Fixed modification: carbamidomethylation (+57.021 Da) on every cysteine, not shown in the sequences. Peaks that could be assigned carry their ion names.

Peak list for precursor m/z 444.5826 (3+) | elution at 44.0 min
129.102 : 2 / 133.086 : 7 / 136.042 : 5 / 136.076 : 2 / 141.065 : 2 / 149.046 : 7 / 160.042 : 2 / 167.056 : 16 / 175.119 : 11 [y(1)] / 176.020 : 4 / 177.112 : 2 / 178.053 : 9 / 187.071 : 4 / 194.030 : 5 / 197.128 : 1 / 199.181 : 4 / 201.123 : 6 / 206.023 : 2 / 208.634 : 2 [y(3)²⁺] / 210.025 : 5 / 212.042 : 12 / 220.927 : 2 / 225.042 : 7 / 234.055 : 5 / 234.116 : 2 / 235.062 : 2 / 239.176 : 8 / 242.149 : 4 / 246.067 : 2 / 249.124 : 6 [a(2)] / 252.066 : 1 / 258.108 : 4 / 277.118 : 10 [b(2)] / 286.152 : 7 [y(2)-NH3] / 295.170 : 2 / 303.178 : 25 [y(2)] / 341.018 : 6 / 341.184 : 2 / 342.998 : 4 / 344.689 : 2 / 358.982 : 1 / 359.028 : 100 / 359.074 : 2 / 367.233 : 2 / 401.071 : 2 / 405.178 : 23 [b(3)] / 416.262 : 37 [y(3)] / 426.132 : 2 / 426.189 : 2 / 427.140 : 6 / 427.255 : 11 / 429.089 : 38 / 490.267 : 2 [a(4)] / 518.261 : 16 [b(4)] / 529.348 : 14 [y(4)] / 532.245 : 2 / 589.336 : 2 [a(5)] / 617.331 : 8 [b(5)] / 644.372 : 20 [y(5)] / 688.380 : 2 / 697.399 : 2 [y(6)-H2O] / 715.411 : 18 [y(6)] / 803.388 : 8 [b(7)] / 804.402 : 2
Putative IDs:
1. FEQLVADLIQR	secure, 99%
Modifications: none
Formula: C60H98N16O18
Monoisotopic mass: 1330.7245 Da
Error: +1.1 ppm
Cleavages seen: 9 of 10
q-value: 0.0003
Measured neutral mass: 1330.726 Da
Residues whose order the peaks leave open: F1-E2

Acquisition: Sample from Dictyostelium discoideum. The digestion used trypsin. Instrument = Q Exactive Plus; fragmentation = HCD.